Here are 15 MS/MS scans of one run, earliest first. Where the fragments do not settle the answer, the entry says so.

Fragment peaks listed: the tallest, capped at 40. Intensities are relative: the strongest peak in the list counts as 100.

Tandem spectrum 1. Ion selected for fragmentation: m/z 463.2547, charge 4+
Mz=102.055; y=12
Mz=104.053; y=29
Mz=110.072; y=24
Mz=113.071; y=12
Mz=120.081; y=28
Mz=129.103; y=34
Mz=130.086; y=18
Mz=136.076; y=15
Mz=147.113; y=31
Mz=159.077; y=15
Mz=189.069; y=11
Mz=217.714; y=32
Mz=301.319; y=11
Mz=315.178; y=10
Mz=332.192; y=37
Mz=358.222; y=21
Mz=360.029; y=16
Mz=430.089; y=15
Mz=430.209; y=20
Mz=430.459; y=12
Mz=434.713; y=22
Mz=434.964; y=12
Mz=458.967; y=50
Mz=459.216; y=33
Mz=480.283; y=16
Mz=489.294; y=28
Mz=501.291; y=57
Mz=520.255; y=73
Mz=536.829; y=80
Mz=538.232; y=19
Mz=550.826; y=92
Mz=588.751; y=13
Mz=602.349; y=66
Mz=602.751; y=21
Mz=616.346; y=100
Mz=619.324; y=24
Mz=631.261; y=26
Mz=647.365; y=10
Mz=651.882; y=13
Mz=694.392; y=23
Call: IVGRPRHQGVMVGMGQK - 90%
PTMs: none; Monoisotopic mass: 1848.9927 Da; Precursor mass error: -1.6 ppm; Intensity explained: 47%; Measured neutral mass: 1848.990 Da; Peptide ends: one end was not made by the enzyme
Fragment ions: {"104.053": "imm(M)", "110.072": "imm(H)", "129.103": "y1-H2O", "130.086": "y1-NH3", "147.113": "y1", "189.069": "int(GM)", "332.192": "y3", "501.291": "b9++", "520.255": "y5", "550.826": "b10++", "616.346": "b11++", "619.324": "y6", "694.392": "b13++"}

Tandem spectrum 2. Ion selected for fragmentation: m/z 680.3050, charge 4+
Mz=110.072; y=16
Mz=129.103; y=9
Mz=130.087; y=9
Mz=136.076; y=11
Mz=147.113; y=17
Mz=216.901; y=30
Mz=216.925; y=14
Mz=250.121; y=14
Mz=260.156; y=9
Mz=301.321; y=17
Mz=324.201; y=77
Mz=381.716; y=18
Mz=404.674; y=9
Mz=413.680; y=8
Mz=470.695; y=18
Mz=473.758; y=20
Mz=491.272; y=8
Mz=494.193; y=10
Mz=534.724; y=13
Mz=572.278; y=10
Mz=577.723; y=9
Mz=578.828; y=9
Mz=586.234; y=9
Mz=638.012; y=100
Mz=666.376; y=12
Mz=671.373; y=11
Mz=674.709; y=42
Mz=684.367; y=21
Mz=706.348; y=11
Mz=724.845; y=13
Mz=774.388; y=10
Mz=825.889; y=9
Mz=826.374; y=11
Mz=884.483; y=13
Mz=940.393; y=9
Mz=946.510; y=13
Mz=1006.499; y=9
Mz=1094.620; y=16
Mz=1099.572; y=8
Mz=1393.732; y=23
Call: N[Deamidated]HRESNSNQCVYAAHNSVVIDECK - 45%; NHRESN[Deamidated]SNQCVYAAHNSVVIDECK - 25%; NHRESNSN[Deamidated]QCVYAAHNSVVIDECK - 15%
The peaks do not settle the modification site.
Measured neutral mass: 2717.191 Da
Fragment ions for the leading candidate: {"110.072": "imm(H)", "129.103": "y1-H2O", "130.087": "y1-NH3", "136.076": "imm(Y)", "147.113": "y1", "250.121": "y2", "404.674": "b7-H2O++", "413.680": "b7++", "470.695": "b8++", "494.193": "y4", "534.724": "b9++", "572.278": "y10++", "577.723": "b10-NH3++", "586.234": "b10++", "706.348": "y6", "724.845": "y13++", "774.388": "y14++", "825.889": "y15++", "940.393": "b8", "1006.499": "y9"}

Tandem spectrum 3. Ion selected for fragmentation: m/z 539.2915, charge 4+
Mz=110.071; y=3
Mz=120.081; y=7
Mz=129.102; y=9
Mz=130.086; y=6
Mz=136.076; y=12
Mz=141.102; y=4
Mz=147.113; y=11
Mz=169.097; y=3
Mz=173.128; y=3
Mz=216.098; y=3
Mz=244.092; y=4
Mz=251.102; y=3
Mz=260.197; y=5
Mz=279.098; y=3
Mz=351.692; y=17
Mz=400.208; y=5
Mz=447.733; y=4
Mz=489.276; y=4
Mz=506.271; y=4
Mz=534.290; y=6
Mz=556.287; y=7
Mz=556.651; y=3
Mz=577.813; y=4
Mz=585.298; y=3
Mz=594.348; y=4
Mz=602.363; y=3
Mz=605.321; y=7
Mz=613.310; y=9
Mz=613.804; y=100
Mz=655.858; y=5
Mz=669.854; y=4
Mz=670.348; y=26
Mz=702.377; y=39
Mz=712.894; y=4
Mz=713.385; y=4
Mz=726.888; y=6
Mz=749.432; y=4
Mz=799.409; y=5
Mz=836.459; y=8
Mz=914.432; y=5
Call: LWRDGRGAAQN[Deamidated]IIPASTGAAK - 85%
PTMs: deamidation on N11; Monoisotopic mass: 2153.1341 Da; Precursor mass error: +1.3 ppm; Intensity explained: 69%; Measured neutral mass: 2153.137 Da
Fragment ions: {"129.102": "y1-H2O", "130.086": "y1-NH3", "141.102": "int(PA-CO)", "147.113": "y1", "169.097": "int(PA)", "216.098": "int(QN[Deamidated]-CO)", "244.092": "int(QN[Deamidated])", "351.692": "y8++", "447.733": "b8-H2O++", "534.290": "y6", "556.287": "b10++", "605.321": "y7", "613.804": "b11++", "670.348": "b12++", "702.377": "y8", "726.888": "b13++"}

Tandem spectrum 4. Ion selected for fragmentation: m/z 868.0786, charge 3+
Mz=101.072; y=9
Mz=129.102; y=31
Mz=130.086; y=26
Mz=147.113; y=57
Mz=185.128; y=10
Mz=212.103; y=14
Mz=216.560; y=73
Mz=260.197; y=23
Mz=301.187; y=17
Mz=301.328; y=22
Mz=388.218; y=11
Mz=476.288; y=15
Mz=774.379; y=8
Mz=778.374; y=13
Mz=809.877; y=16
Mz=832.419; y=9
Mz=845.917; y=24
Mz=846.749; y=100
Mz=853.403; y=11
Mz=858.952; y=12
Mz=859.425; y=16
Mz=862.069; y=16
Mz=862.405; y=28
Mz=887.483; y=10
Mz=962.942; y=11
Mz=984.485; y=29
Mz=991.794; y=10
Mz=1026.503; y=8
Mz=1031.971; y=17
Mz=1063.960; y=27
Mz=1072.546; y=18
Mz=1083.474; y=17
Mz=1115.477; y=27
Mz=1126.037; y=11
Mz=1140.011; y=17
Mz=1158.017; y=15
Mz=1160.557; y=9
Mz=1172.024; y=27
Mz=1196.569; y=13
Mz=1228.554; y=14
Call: TRLQNQQN[Deamidated]GQRMYASM[Oxidation]SDCLIK - 80%
Measured neutral mass: 2601.214 Da
Fragment ions: {"101.072": "imm(Q)", "129.102": "y1-H2O", "130.086": "y1-NH3", "147.113": "y1", "260.197": "y2", "476.288": "y4", "809.877": "y14++", "845.917": "b14++", "846.749": "precursor-CH4SO+++", "862.069": "precursor-H2O+++", "862.405": "precursor-NH3+++", "962.942": "b16++", "984.485": "b8", "1063.960": "b18++", "1115.477": "b19++", "1172.024": "b20++", "1228.554": "b21++"}

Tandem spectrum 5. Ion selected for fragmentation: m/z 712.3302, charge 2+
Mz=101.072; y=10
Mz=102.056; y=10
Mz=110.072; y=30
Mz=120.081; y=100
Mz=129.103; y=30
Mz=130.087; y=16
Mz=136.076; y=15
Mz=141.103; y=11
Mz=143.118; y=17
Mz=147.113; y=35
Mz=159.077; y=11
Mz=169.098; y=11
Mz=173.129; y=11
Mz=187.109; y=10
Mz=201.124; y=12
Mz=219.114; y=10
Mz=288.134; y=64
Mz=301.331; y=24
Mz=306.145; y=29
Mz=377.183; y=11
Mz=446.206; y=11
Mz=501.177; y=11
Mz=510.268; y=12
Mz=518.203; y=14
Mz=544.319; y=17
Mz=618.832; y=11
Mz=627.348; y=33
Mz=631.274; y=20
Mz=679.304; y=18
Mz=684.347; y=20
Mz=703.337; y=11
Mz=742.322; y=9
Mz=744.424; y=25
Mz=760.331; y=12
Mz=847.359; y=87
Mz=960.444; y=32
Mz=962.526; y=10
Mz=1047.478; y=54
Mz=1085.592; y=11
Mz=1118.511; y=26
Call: GTFASLSELH[Oxidation]CDK - 70%
Measured neutral mass: 1422.646 Da
Fragment ions: {"102.056": "imm(E)", "110.072": "imm(H)", "120.081": "imm(F)", "129.103": "y1-H2O", "130.087": "y1-NH3", "147.113": "y1", "159.077": "b2", "173.129": "int(SL-CO)", "201.124": "int(SL)", "219.114": "int(FA)", "288.134": "b3-H2O", "306.145": "b3", "377.183": "b4", "446.206": "b5-H2O", "501.177": "y4-NH3", "518.203": "y4", "742.322": "y6-H2O", "760.331": "y6", "847.359": "y7", "960.444": "y8", "1047.478": "y9", "1118.511": "y10"}

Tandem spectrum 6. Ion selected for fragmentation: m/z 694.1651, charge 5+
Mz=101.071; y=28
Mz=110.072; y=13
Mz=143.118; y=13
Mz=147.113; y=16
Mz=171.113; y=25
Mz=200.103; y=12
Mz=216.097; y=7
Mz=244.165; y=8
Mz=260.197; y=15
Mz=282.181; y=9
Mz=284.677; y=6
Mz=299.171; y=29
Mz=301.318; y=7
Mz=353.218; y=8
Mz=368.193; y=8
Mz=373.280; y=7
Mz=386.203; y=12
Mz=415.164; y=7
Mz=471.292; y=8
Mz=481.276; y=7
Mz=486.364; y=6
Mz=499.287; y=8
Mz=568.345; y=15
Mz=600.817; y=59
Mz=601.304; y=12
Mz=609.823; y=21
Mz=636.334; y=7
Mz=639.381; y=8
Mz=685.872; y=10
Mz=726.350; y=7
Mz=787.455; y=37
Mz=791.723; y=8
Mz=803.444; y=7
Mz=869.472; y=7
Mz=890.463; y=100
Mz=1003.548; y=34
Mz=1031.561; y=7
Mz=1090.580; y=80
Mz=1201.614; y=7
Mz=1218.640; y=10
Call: no confident match
Measured neutral mass: 3465.789 Da

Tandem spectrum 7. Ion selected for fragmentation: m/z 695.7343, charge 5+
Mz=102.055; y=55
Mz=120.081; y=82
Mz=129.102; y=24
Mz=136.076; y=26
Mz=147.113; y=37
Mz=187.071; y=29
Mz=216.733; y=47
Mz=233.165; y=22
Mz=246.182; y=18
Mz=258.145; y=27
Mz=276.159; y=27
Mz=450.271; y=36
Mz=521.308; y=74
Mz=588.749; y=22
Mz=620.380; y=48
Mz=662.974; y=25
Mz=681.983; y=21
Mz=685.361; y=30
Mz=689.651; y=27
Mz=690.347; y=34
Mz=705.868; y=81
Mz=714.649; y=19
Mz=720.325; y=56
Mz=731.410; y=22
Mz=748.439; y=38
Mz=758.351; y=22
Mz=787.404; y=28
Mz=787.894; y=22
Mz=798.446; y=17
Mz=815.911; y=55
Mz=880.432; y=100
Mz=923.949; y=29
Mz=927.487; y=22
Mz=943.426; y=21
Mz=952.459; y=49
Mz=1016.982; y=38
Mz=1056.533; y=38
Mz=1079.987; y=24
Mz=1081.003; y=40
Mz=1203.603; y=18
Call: TNRLAELEEFIN[Deamidated]GPNNAHIQQVGDRCYDEK - 55%; TNRLAELEEFINGPNN[Deamidated]AHIQQVGDRCYDEK - 10%; TNRLAELEEFINGPN[Deamidated]NAHIQQVGDRCYDEK - 10%
The peaks do not settle the modification site.
Measured neutral mass: 3473.635 Da
Fragment ions for the leading candidate: {"102.055": "imm(E)", "120.081": "imm(F)", "129.102": "y1-H2O", "136.076": "imm(Y)", "147.113": "y1", "258.145": "y2-H2O", "276.159": "y2", "662.974": "y17+++", "681.983": "y18+++", "685.361": "b6", "720.325": "y19+++", "798.446": "b7", "927.487": "b8", "1056.533": "b9", "1079.987": "y19++", "1203.603": "b10"}

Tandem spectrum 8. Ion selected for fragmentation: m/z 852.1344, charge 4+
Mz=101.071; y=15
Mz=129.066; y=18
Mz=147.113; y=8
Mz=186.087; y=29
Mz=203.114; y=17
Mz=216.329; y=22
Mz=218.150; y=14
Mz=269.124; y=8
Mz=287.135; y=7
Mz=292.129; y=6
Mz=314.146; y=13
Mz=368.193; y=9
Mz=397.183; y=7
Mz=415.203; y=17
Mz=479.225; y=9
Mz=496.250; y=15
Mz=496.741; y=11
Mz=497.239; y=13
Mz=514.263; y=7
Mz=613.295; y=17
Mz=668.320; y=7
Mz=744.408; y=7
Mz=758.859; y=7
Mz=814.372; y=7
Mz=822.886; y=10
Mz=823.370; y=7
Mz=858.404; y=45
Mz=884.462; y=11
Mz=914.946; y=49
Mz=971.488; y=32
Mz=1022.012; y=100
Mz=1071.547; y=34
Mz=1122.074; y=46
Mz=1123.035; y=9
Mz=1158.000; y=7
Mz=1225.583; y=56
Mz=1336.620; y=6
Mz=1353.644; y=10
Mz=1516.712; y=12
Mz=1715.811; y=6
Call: RAFVHW[Dioxidation]YVGEGMEEGEFSEAREDMAALEK - 35%
Measured neutral mass: 3404.508 Da
Fragment ions: {"147.113": "y1", "415.203": "b6++", "496.741": "b7++", "497.239": "b7++ isotope", "1158.000": "y21++"}

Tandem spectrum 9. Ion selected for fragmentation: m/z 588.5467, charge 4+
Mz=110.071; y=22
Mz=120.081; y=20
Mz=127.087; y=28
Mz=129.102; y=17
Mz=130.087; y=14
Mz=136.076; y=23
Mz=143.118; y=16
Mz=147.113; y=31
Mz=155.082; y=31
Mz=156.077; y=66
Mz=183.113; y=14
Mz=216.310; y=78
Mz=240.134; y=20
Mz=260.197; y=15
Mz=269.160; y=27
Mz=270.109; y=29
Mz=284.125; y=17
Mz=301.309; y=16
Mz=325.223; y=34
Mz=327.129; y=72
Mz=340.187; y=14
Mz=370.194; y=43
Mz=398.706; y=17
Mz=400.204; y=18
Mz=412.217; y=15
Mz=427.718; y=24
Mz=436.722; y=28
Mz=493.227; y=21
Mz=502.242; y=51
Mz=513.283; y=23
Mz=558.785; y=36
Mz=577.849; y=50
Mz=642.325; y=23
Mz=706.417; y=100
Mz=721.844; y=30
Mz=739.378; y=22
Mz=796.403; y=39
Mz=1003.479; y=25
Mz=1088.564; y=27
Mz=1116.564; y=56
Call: YGGRHTVTMIPGDGIGPELMLH - 99%
PTMs: none; Monoisotopic mass: 2350.1562 Da; Precursor mass error: +0.6 ppm; Intensity explained: 63%; Protein's organism: Mus musculus; Measured neutral mass: 2350.158 Da; Peptide ends: one end was not made by the enzyme
Fragment ions: {"110.071": "imm(H)", "127.087": "int(PG-CO)", "136.076": "imm(Y)", "155.082": "int(PG)", "156.077": "y1", "269.160": "y2", "270.109": "int(PGD)", "284.125": "int(GPE)", "327.129": "int(PGDG)", "340.187": "int(PEL)", "370.194": "y6++", "398.706": "y7++", "400.204": "y3", "427.718": "b8-H2O++", "436.722": "b8++", "502.242": "b9++", "513.283": "y4", "558.785": "b10++", "642.325": "y5", "721.844": "b14++", "739.378": "y6", "796.403": "y7", "1003.479": "b9", "1088.564": "a10", "1116.564": "b10"}

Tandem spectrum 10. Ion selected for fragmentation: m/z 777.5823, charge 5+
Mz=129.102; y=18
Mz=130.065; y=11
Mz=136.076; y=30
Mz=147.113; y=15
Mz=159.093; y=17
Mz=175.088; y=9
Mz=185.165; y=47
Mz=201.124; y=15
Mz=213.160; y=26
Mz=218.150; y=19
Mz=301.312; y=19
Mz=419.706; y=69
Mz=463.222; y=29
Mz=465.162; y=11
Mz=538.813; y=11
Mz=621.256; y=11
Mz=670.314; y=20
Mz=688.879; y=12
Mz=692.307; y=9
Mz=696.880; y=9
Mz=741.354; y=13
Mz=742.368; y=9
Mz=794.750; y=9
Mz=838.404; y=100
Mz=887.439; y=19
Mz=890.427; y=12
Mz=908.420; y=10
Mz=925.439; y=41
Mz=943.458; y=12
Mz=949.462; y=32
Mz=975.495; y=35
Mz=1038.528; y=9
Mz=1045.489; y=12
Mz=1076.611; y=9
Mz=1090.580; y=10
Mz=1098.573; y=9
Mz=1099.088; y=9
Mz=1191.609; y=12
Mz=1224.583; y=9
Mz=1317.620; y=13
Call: LVLIRHGESAWNLENRFSGW[Oxidation]YDADLSPAGHEEAK - 20%; LVLIRHGESAW[Oxidation]NLENRFSGWYDADLSPAGHEEAK - 15%
The peaks do not settle the modification site.
Measured neutral mass: 3882.875 Da
Fragment ions for the leading candidate: {"129.102": "y1-H2O", "136.076": "imm(Y)", "147.113": "y1", "159.093": "imm(W)", "185.165": "a2", "201.124": "y2-NH3", "213.160": "b2", "218.150": "y2", "419.706": "y8++", "463.222": "y9++", "465.162": "int(YDAD)", "538.813": "b10++", "670.314": "y6", "688.879": "b12++", "741.354": "y7", "794.750": "b20+++", "838.404": "y8", "887.439": "b22+++", "908.420": "y9-NH3", "925.439": "y9", "949.462": "b24+++", "1038.528": "y10", "1076.611": "b10", "1090.580": "b19++", "1191.609": "b20++", "1224.583": "y12"}

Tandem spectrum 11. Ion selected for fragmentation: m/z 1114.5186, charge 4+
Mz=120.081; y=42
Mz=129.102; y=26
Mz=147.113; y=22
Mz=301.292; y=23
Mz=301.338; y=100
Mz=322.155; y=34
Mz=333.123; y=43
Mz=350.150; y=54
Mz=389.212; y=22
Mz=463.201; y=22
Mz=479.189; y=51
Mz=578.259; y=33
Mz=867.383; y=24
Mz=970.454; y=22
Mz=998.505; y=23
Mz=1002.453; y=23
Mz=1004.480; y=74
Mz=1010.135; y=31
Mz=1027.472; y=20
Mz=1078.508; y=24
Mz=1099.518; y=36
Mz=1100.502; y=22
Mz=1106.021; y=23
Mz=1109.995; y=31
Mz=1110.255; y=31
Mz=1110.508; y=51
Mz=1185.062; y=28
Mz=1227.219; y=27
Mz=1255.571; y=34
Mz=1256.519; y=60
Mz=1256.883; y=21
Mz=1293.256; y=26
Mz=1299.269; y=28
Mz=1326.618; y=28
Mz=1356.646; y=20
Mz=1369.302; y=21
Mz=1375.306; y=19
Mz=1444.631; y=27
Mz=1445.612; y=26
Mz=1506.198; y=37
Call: FW[Oxidation]EVISDEHGIDPTGSYHGDSDLQLERINVYYNEAAGNK - 40%
Measured neutral mass: 4454.045 Da
Fragment ions: {"120.081": "imm(F)", "129.102": "y1-H2O", "147.113": "y1", "322.155": "a2", "350.150": "b2", "389.212": "y4", "479.189": "b3", "578.259": "b4", "1004.480": "y27+++", "1099.518": "y30+++", "1109.995": "precursor-H2O++++", "1110.255": "precursor-NH3++++", "1110.508": "y10-H2O", "1185.062": "y21++", "1255.571": "y34+++", "1293.256": "y35+++", "1326.618": "y23-NH3++", "1369.302": "y37+++", "1444.631": "b12", "1506.198": "y27++"}

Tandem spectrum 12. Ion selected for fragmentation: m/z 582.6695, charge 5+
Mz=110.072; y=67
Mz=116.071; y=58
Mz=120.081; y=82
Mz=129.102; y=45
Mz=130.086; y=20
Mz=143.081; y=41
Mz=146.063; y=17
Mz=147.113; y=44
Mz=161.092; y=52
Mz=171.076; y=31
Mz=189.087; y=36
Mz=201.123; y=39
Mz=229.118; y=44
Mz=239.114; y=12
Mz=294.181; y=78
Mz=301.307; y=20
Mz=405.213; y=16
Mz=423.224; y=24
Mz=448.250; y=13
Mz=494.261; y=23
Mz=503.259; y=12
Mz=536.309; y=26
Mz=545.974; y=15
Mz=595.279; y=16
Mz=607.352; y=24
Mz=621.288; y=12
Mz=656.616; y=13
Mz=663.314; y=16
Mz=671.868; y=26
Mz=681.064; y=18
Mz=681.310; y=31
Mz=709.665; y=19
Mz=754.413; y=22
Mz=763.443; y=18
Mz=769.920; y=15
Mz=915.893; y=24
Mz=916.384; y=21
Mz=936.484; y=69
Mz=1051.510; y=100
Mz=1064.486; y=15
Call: STAGDTHLGGEDFDN[Deamidated]RMVNHFIAEFK - 50%; STAGDTHLGGEDFDNRMVN[Deamidated]HFIAEFK - 15%; STAGDTHLGGEDFDNRMVNHFIAEFK picked at isotope +1 - 10%
Measured neutral mass: 2908.311 Da
Fragment ions for the leading candidate: {"110.072": "imm(H)", "120.081": "imm(F)", "129.102": "y1-H2O", "130.086": "y1-NH3", "147.113": "y1", "161.092": "a2", "171.076": "b2-H2O", "189.087": "b2", "239.114": "int(TH)", "294.181": "y2", "405.213": "y3-H2O", "423.224": "y3", "494.261": "y4", "503.259": "y8++", "709.665": "y18+++", "754.413": "y6"}

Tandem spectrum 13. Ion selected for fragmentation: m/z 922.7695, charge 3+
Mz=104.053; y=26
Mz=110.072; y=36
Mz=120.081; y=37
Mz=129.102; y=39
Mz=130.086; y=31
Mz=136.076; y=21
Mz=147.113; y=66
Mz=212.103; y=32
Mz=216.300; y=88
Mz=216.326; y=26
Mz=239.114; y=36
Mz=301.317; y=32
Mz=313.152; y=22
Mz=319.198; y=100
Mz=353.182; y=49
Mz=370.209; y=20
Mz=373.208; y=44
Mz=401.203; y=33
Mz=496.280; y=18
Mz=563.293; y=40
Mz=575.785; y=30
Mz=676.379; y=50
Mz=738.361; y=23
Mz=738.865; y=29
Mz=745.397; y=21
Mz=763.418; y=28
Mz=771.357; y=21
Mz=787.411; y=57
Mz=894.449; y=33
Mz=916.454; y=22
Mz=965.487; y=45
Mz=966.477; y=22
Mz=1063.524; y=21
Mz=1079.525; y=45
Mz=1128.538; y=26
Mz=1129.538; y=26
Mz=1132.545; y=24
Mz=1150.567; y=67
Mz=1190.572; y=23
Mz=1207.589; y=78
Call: HTGPGILSMANAGPNTNGSQFFIC[Dioxidation]TAK - 35%
Measured neutral mass: 2765.287 Da
Fragment ions: {"104.053": "imm(M)", "110.072": "imm(H)", "120.081": "imm(F)", "129.102": "y1-H2O", "130.086": "y1-NH3", "147.113": "y1", "212.103": "int(PN)", "239.114": "b2", "313.152": "int(PNT)", "319.198": "y3", "563.293": "b6", "575.785": "b12++", "676.379": "b7", "745.397": "b8-H2O", "771.357": "y14-H2O++", "894.449": "b9", "965.487": "b10", "1079.525": "b11", "1150.567": "b12", "1190.572": "b13-NH3", "1207.589": "b13"}

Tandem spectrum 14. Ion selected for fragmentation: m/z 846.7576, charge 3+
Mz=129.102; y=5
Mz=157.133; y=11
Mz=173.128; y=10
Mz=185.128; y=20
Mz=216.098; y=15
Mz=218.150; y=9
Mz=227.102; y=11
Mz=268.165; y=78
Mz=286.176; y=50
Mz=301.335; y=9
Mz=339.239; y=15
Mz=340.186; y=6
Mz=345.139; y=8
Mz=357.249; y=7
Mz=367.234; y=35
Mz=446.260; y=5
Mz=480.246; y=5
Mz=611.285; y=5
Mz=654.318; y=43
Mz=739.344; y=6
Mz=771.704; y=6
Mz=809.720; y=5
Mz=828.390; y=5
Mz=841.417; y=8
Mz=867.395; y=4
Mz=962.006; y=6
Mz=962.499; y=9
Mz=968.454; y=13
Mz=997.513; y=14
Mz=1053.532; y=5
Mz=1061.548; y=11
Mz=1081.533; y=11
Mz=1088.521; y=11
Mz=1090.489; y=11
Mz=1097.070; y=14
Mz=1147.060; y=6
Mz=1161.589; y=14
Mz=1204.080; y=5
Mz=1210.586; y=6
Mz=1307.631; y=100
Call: TNEAQAIETARAWTRLYAMNNI picked at isotope +1 - 60%
Measured neutral mass: 2537.251 Da (M+1 peak)
Fragment ions: {"216.098": "b2", "345.139": "b3", "841.417": "b15-H2O++", "962.006": "y16++", "962.499": "y16++ isotope", "997.513": "y17++", "1061.548": "y18++", "1097.070": "y19++", "1161.589": "y20++"}

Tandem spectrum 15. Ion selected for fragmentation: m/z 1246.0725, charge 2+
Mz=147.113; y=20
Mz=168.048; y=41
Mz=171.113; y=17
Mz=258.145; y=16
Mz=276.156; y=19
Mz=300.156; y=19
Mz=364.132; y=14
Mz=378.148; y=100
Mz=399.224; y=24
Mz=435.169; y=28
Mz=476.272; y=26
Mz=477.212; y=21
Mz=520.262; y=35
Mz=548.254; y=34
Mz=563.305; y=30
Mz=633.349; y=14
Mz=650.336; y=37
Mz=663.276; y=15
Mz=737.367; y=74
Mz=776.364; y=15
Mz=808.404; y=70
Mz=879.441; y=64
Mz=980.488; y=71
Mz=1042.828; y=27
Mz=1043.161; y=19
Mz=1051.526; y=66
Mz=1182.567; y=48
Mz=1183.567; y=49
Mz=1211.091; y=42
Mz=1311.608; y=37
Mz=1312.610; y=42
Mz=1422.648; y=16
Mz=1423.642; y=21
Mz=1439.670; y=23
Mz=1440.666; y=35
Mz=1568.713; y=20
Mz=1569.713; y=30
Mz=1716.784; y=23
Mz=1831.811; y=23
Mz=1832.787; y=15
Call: LCYVALD[Dehydrated]FEQEM[Oxidation]ATAASSSSLEK - 20%; LCYVALDFEQE[Dehydrated]M[Oxidation]ATAASSSSLEK - 10%; LCYVALDFE[Dehydrated]QEM[Oxidation]ATAASSSSLEK - 10%
The peaks do not settle the modification site.
Measured neutral mass: 2490.130 Da
Fragment ions for the leading candidate: {"147.113": "y1", "258.145": "y2-H2O", "276.156": "y2", "476.272": "y4", "563.305": "y5", "650.336": "y6", "737.367": "y7", "808.404": "y8", "879.441": "y9", "980.488": "y10", "1051.526": "y11"}

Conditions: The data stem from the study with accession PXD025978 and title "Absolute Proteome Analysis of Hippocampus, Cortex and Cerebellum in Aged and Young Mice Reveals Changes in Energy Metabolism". The material is from Mus musculus. Conditions of this sample: strain: C57BL/10J; extract: SDS lysate, MED FASP LysC and trypsin digest. Peptides were generated by digestion with trypsin. The fragmentation method was HCD, and the measurements were made on Q Exactive HF.